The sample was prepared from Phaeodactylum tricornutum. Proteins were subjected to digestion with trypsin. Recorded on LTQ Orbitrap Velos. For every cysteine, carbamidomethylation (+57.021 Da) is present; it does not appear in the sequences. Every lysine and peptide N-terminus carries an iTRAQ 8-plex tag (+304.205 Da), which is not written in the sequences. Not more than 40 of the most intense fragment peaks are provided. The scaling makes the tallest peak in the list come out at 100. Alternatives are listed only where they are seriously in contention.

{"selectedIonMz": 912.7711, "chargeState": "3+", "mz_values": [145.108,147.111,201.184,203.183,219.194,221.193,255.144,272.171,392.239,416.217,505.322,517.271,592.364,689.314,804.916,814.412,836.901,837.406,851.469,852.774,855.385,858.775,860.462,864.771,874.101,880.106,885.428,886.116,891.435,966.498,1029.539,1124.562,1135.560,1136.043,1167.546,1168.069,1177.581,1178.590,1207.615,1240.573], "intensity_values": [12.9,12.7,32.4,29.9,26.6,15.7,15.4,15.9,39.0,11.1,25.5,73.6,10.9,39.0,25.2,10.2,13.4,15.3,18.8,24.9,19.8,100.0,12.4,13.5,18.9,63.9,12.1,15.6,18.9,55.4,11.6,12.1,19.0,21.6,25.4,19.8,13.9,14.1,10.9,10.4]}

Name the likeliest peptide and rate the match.
SISTSADGTYKM(ox)T(ph)GDTGSPR (very likely, 90%)

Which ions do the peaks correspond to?
255.14 [y2-NH3]; 272.17 [y2]; 392.24 [b1]; 416.22 [y4]; 505.32 [b2]; 517.27 [y5]; 592.36 [b3]; 689.31 [y7]; 836.90 [y13-H3PO4^2+]; 837.41 [y13-H3PO4^2+ isotope]; 851.47 [b6]; 860.46 [b11^2+]; 880.11 [precursor-H3PO4^3+]; 891.44 [precursor-CH4SO^3+]; 966.50 [b7]; 1124.56 [b9]

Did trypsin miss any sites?
Number missed: 1, directly after K11.

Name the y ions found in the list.
y2, y4, y5 and y7.

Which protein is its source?
Protein kinase domain-containing protein (PHATR_7088, B5Y4H6), residues 48 to 67.

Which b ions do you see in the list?
b1, b2, b3, b6, b7, b9 and b11.